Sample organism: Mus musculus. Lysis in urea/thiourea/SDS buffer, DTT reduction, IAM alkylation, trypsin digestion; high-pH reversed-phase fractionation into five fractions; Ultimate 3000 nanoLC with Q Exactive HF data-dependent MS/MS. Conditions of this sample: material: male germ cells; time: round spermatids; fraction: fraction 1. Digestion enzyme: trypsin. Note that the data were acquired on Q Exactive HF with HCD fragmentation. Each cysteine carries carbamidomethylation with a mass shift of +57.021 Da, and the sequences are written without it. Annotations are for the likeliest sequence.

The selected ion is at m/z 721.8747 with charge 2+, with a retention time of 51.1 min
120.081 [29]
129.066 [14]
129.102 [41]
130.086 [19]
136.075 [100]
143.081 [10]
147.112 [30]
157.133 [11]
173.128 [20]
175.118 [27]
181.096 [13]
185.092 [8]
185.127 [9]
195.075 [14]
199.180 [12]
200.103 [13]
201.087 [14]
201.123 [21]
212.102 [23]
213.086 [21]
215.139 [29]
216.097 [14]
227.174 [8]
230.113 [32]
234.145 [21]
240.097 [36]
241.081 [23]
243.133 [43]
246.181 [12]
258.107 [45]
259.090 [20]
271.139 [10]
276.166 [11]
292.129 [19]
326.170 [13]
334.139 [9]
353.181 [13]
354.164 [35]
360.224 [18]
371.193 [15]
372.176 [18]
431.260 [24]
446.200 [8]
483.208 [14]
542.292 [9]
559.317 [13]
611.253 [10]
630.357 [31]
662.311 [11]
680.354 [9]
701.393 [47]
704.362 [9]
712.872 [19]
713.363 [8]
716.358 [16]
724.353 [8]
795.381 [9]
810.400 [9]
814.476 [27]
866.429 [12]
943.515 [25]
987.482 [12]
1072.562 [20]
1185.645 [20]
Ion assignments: 701.393 = y7 | 258.107 = b2 | 243.133 = internal EL | 129.102 = y1-18 | 240.097 = b2-18 | 354.164 = b3-17 | 230.113 = a2 | 630.357 = y6 | 147.112 = y1 | 215.139 = internal EL-28 | 814.476 = y8 | 943.515 = y9 | 431.260 = y4 | 241.081 = b2-17 | 1072.562 = y10 | 1185.645 = y11 | 259.090 = internal EE | 130.086 = y1-17 | 712.872 = p-18(2+) | 372.176 = internal ELE | 360.224 = y3 | 371.193 = b3 | 483.208 = b4-17 | 353.181 = b3-18 | 559.317 = y5 | 200.103 = internal AQ | 246.181 = y2 | 866.429 = b8-18 | 157.133 = internal LA-28 | 271.139 = internal AAQ | 143.081 = internal AA | 795.381 = b7-18 | 185.127 = internal LA | 542.292 = y5-17 | 713.363 = p-17(2+) | 724.353 = b6-18
Shortlist:
1. QELEELAAQANVK	0.99
Elemental formula: C61H103N17O23 | Precursor mass error: -4.5 ppm | Intensity explained: 61% | Bonds covered: 11 of 12 | Protein match: Adenylate kinase 9 (Ak9, G3UYQ4)